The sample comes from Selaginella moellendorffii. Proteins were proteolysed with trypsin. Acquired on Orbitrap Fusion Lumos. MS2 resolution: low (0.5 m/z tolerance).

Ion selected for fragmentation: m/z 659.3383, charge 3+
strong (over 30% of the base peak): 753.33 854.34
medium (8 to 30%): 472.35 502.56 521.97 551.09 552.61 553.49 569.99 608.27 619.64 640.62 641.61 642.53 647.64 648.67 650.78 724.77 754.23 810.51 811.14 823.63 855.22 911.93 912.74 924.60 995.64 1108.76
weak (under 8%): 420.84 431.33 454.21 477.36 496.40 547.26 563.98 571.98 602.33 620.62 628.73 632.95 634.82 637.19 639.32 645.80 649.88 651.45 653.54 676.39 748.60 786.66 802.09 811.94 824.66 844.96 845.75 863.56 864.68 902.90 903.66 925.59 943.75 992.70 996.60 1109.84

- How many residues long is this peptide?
  Its length is 18 residues.

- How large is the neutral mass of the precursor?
  1974.993 Da, i.e. (m/z − 1.00728) × 3.

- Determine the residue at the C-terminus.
  R (arginine).

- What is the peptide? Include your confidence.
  {"GPDSDGPIHFLPDRPLSR": "99%"}

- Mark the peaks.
  - y4, 472.35
- y9 2+, 551.09
- y10 2+, 619.64
- y12 2+, 724.77
- y14 2+, 810.51
- y15 2+, 854.34
- y15 3+, 569.99
- y16 2+, 911.93
- y17 3+, 640.62
- y13 3+ or b14 3+, 502.56
- y13 2+ or b14 2+, 753.33